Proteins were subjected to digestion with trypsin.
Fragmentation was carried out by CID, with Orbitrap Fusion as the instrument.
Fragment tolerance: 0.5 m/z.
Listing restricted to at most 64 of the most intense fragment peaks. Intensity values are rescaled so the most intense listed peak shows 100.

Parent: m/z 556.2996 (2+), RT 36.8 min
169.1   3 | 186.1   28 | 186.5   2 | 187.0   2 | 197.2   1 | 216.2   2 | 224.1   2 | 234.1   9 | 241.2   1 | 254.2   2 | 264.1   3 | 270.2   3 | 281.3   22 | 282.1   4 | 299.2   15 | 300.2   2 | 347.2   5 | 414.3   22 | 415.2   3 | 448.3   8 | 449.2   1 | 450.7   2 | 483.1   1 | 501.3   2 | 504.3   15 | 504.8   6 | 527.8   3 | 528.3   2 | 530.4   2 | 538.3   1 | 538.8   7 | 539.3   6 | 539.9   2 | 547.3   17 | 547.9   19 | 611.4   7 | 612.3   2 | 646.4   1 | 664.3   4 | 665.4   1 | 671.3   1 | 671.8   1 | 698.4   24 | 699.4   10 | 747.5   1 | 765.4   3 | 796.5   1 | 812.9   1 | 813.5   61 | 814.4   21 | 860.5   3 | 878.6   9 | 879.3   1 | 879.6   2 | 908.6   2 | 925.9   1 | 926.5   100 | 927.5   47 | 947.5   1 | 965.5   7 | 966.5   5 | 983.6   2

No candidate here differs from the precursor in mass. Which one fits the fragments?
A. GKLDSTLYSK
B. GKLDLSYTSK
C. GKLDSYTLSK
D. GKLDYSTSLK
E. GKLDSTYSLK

Chosen: C (GKLDSYTLSK). b and y ions with a match: 13 for A, 12 for B, 17 for C, 13 for D and 13 for E.

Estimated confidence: 99%
Ion assignments:
169.1,b2-NH3
186.1,b2
216.2,y2-H2O
234.1,y2
281.3,b3-H2O
299.2,b3
347.2,y3
414.3,b4
415.2,b4 M+1
448.3,y4
449.2,y4 M+1
501.3,b5
527.8,y9²⁺
547.3,prec-H2O²⁺
611.4,y5
612.3,y5 M+1
664.3,b6
665.4,b6 M+1
698.4,y6
699.4,y6 M+1
765.4,b7
813.5,y7
814.4,y7 M+1
860.5,b8-H2O
878.6,b8
908.6,y8-H2O
926.5,y8
927.5,y8 M+1
965.5,b9
966.5,b9 M+1